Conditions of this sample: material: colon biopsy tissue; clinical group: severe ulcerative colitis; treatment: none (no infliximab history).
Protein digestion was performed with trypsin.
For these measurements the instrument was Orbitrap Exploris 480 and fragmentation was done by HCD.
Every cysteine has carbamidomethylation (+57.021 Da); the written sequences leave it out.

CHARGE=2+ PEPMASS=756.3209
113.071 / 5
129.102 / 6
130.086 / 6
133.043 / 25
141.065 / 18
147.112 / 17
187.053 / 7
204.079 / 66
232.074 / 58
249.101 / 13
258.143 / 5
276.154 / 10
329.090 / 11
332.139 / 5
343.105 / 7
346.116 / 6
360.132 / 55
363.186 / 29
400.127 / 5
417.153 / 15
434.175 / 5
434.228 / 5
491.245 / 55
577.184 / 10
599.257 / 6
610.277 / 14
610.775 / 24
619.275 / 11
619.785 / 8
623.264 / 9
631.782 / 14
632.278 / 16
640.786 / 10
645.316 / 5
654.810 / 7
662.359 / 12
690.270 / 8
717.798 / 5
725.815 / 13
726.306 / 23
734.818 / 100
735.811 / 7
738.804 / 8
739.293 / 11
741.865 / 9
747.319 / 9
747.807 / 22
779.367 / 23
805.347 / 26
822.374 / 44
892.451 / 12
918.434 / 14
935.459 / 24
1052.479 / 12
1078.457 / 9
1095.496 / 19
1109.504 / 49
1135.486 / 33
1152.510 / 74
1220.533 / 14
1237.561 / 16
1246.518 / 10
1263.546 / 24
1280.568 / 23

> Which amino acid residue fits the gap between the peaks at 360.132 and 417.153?
That is a gap of 57.021, so it matches glycine (G) (residue mass 57.021).

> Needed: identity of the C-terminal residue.
K = lysine.

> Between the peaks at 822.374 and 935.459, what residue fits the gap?
Gap: 113.085 | Match: leucine or isoleucine (L/I) | Residue mass: 113.084

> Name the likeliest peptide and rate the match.
CAQGCICK[Carbamyl]GASEK (probable)

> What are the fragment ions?
y(1) 147.112, y(2) 276.154, y(3) 363.186, y(5) 491.245, y(7) 822.374, y(8) 935.459, y(9) 1095.496, y(10) 1152.510, y(11) 1280.568, y(11) 2+ 640.786, b(2) 232.074, b(3) 360.132, b(4) 417.153, b(5) 577.184, b(6) 690.270, y(1)-H2O 129.102, y(1)-NH3 130.086, y(2)-H2O 258.143, y(6)-NH3 645.316, y(7)-NH3 805.347, y(8)-NH3 918.434, y(9)-NH3 1078.457, y(10)-NH3 1135.486, y(11)-NH3 1263.546, y(11)-H2O 2+ 631.782, y(11)-NH3 2+ 632.278, b(3)-NH3 343.105, b(4)-NH3 400.127, a(1) 133.043, a(2) 204.079, a(3) 332.139, prec-H2O 2+ 747.319, prec-NH3 2+ 747.807, int(QGC) 346.116

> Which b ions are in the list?
b2, b3, b4, b5 and b6.